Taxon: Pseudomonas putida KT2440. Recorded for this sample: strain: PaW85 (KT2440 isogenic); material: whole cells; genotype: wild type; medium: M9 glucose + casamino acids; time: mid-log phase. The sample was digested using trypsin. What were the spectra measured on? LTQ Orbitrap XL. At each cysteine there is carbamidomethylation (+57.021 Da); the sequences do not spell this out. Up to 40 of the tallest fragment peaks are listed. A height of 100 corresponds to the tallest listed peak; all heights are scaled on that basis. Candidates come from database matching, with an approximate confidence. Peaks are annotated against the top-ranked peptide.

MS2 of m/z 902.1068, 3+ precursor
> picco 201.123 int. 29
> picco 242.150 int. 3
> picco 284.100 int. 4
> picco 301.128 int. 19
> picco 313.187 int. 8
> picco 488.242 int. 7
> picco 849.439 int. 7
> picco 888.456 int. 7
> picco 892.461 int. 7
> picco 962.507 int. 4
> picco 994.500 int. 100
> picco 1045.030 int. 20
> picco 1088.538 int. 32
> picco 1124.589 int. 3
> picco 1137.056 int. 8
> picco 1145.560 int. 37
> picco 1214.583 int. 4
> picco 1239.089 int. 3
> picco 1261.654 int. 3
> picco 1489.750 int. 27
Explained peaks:
ion	m/z
y9	1124.59
y10 +H	1261.65
y16 2+	888.46
y18 2+ +PD	994.50
y19 2+ +T	1045.03
y20 2+ +S	1088.54
y21 2+ +N	1145.56
y21-NH3 2+	1137.06
a2	201.12
LQ internal	242.15
WN internal	301.13
Sequences that fit:
  DIWNSTPDALASTAHYLQSSGWKR | 90%
Calculated monoisotopic mass: 2703.3041 Da; Intensity explained: 79%; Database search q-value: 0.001; Organism: Pseudomonas putida; Order not fixed by the main ion series: D1-W3, P7-D8, A9-A14, Y16-R24